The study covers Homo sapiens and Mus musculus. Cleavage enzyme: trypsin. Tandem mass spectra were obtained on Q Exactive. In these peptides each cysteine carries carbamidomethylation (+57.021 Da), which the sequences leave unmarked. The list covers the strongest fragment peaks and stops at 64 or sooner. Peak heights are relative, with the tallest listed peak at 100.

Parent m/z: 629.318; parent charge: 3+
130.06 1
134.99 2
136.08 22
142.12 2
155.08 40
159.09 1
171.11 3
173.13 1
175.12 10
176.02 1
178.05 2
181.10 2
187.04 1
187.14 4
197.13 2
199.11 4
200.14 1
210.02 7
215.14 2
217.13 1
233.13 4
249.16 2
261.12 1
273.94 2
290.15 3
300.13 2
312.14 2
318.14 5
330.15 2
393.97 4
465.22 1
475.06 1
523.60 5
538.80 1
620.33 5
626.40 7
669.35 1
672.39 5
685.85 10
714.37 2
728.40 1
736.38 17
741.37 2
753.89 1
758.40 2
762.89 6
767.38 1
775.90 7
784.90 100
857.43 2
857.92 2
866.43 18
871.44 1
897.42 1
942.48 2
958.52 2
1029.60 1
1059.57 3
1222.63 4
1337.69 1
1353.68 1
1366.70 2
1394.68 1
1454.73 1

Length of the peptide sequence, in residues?
Peptide length = 15 residues.

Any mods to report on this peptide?
No, none to report.

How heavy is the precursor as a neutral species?
The m/z less the proton mass (1.00728), all multiplied by 3, is 1884.932 Da.

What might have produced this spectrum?
GPYPTMYTFRPWTIR
Confidence in the match: 0.99

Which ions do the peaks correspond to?
136.08 Imm-Y
155.08 b2+
159.09 Imm-W
171.11 int PT-CO
175.12 y1+
181.10 int PT-H2O
187.14 int TI-CO
197.13 int TI-H2O
199.11 int PT
215.14 int TI
233.13 int PY-CO
261.12 int PY
290.15 a3+
300.13 b3-H2O+
312.14 int PTM-H2O
318.14 b3+
330.15 int PTM
523.60 y12+++
538.80 y8++
620.33 y9++
672.39 y5+
685.85 y10++
736.38 y11++
775.90 y12-H2O++
784.90 y12++
857.43 y13-H2O++
857.92 y13-NH3++
866.43 y13++
958.52 y7-NH3+
1059.57 y8-NH3+
1222.63 y9-NH3+
1353.68 y10-NH3+
1454.73 y11-NH3+